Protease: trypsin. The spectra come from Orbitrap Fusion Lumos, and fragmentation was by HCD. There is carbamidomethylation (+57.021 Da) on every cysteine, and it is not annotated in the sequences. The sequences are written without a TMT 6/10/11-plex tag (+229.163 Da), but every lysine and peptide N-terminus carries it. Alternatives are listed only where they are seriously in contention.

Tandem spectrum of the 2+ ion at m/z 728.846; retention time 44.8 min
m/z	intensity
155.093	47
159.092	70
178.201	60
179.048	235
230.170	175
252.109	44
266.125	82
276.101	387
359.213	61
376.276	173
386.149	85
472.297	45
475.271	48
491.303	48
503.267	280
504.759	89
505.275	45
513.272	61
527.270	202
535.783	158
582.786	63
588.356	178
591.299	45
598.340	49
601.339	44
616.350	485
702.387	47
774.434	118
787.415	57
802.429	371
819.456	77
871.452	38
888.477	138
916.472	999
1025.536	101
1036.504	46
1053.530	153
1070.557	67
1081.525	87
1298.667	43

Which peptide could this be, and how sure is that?
  EGSIWNHQPC - 0.99

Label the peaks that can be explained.
imm(W) (159.09) | y1 (179.05) | intact tag (230.17) | internal NH (252.11) | internal HQ (266.13) | y2 (276.10) | b1 (359.21) | y3-H2O (386.15) | a3 (475.27) | b3 (503.27) | b7++ (527.27) | b8-NH3++ (582.79) | a4 (588.36) | b8++ (591.30) | b4-H2O (598.34) | b4 (616.35) | a5 (774.43) | b5 (802.43) | a6 (888.48) | b6 (916.47) | a7 (1025.54) | b7-NH3 (1036.50) | b7 (1053.53)